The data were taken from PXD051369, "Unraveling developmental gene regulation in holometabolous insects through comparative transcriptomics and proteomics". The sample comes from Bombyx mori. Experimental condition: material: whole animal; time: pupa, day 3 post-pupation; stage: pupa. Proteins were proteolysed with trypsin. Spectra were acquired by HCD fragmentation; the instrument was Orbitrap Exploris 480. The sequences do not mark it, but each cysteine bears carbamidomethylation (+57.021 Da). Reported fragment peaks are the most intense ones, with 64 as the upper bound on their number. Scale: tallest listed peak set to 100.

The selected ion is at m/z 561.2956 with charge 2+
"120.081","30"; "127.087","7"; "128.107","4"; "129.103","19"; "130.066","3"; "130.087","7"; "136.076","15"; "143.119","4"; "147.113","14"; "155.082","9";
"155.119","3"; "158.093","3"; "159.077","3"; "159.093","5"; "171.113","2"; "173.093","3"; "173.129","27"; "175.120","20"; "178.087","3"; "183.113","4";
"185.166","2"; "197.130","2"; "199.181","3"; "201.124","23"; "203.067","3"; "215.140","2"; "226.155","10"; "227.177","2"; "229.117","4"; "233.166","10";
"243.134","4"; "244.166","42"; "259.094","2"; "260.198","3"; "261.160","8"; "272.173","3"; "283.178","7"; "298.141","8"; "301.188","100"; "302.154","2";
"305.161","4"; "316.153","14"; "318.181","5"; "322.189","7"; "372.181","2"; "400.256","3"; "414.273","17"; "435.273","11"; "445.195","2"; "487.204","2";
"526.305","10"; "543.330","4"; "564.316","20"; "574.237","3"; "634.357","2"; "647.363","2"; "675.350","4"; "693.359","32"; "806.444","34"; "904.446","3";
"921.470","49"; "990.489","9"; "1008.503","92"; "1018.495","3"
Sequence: ISDLEELFR (confident, 99%)
Precursor mass error: +0.2 ppm
Explained intensity: 57%
Cleavages seen: 8 of 8
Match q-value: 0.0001
Taxon: Bombyx mori
Order taken from the database: none
Matched peaks: y1+ = 175.120; y2+ = 322.189; y3+ = 435.273; y4+ = 564.316; y5+ = 693.359; y6+ = 806.444; y7+ = 921.470; y8+ = 1008.503; b2+ = 201.124; b3+ = 316.153; y1-NH3+ = 158.093; y2-NH3+ = 305.161; y5-H2O+ = 675.350; y7-NH3+ = 904.446; y8-H2O+ = 990.489; b2-H2O+ = 183.113; b3-H2O+ = 298.141; a2+ = 173.129; SD internal = 203.067; LE-CO internal = 215.140; DL internal = 229.117; LF-CO internal = 233.166; LE internal = 243.134; EE internal = 259.094; LF internal = 261.160; LEE internal = 372.181; SDLE internal = 445.195; DLEE internal = 487.204; imm. F = 120.081